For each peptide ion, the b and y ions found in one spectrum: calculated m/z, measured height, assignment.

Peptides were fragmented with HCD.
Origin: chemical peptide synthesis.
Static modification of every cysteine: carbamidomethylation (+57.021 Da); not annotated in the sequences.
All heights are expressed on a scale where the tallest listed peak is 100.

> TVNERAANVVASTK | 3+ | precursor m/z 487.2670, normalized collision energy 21
201.123 13 b2
406.230 4 y4
428.717 2 b8++
478.251 3 b9++
505.298 7 y5
573.317 3 y11++
604.366 2 y6
630.339 100 y12++
679.873 4 y13++
718.409 2 y7
856.427 2 b8

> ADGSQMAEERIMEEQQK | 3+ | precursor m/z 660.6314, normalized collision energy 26
147.113 2 y1
187.071 29 b2
244.093 9 b3
275.171 2 y2
331.125 7 b4
403.230 2 y3
459.183 5 b5
531.274 5 y8++
532.273 5 y4
538.227 3 b10++
590.224 4 b6
594.769 1 b11++
595.795 16 y9++
660.317 72 y10++
661.315 40 y5
695.835 81 y11++
761.355 100 y12++
789.332 2 b14++
792.356 7 y6
825.385 58 y13++
868.901 22 y14++
897.411 93 y15++
905.440 2 y7
954.925 21 y16++

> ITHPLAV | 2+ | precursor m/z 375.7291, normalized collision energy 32
118.086 98 y1
189.123 34 y2
215.139 7 b2
281.671 2 b5++
352.198 100 b3
399.260 20 y4
449.251 24 b4
536.319 20 y5
562.335 45 b5
633.372 23 b6
637.367 3 y6

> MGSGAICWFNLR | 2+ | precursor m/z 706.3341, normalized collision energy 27
175.119 22 y1
288.203 12 y2
402.246 13 y3
404.160 25 b5
448.216 12 y6++
504.758 14 y7++
517.244 13 b6
549.314 16 y4
735.394 19 y5
895.424 100 y6
1008.508 52 y7
1079.546 17 y8
1136.567 19 y9
1280.620 22 y11

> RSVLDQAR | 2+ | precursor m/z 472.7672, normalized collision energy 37
175.119 100 y1
244.140 5 b2
246.156 6 y2
343.209 12 b3
374.215 69 y3
456.293 14 b4
489.242 9 y4
571.320 81 b5
602.326 10 y5
699.378 22 b6
701.394 17 y6
770.416 12 b7
788.426 31 y7

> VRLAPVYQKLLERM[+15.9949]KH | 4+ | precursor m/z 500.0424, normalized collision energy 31
156.077 100 y1
220.653 7 b4++
256.177 4 b2
269.179 49 b5++
369.261 4 b3
400.245 4 b7++
415.221 4 y6++
440.298 84 b4
454.583 14 y10+++
471.763 12 y7++
519.957 5 y12+++
535.811 26 y8++
537.351 4 b5
584.864 5 b10++
587.308 2 y4
599.840 19 y9++
614.698 26 b15+++
636.419 72 b6
681.372 28 y10++
716.351 2 y5
730.906 4 y11++
779.432 2 y12++
799.482 14 b7
829.435 4 y6
927.541 7 b8
942.519 4 y7

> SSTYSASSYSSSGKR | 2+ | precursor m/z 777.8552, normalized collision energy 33
175.071 6 b2
175.119 14 y1
276.119 14 b3
360.235 5 y3
439.182 5 b4
447.267 4 y4
479.733 5 y9++
515.252 5 y10++
526.214 4 b5
534.299 10 y5
558.768 14 y11++
597.251 2 b6
621.331 28 y6
640.299 16 y12++
690.823 12 y13++
784.395 27 y7
871.427 51 y8
958.459 98 y9
1029.496 70 y10
1116.528 100 y11
1279.591 25 y12
1380.639 4 y13

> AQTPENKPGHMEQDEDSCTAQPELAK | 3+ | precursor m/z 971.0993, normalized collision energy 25
200.103 50 b2
301.151 38 b3
557.329 62 y5
782.346 25 b14++
904.381 25 b16++
1071.957 38 y19++
1078.436 12 b19++
1104.535 25 y10
1177.984 50 b21++
1193.026 12 y21++
1306.074 100 y23++
1348.605 25 y12
1356.597 50 y24++

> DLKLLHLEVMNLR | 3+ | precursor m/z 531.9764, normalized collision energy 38
175.119 22 y1
229.118 7 b2
288.203 7 y2
357.213 2 b3
360.724 15 b6++
402.246 16 y3
417.266 2 b7++
470.297 12 b4
481.787 2 b8++
506.274 50 y8++
531.321 1 b9++
533.286 40 y4
562.816 12 y9++
583.381 10 b5
619.358 10 y10++
632.355 66 y5
683.405 22 y11++
720.440 19 b6
761.397 100 y6
833.524 2 b7
874.482 76 y7
1011.540 25 y8
1124.625 10 y9

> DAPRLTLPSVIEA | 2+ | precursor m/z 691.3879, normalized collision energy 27
187.071 2 b2
219.098 20 y2
332.182 27 y3
431.250 2 y4
432.751 5 b8++
440.225 1 b4
476.267 11 b9++
525.801 38 b10++
553.309 3 b5
582.343 27 b11++
598.356 2 y11++
615.335 30 y6
646.864 12 b12++
654.357 9 b6
728.419 4 y7
767.441 62 b7
951.526 20 b9
1050.594 100 b10
1163.678 53 b11
1195.704 2 y11

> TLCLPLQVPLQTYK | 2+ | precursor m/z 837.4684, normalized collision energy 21
147.113 2 y1
215.139 7 b2
310.176 3 y2
375.170 40 b3
411.224 6 y3
488.254 35 b4
539.282 2 y4
585.307 3 b5
593.845 20 y10++
650.387 9 y11++
698.391 3 b6
730.403 25 y12++
749.419 37 y6
826.449 5 b7
848.488 14 y7
925.518 15 b8
976.546 7 y8
1089.630 4 y9
1186.683 100 y10
1263.713 2 b11
1299.767 11 y11
1364.761 1 b12
1459.798 4 y12

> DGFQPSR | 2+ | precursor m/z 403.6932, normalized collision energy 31
173.056 5 b2
175.119 11 y1
262.151 4 y2
320.124 8 b3
359.204 100 y3
487.262 37 y4
634.331 12 y5
691.352 3 y6

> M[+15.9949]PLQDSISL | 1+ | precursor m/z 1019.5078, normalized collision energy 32
219.134 14 y2
245.095 64 b2
358.180 100 b3
486.238 56 b4
601.265 45 b5
662.336 17 y6
688.297 45 b6
801.381 21 b7
872.472 10 y8
888.413 14 b8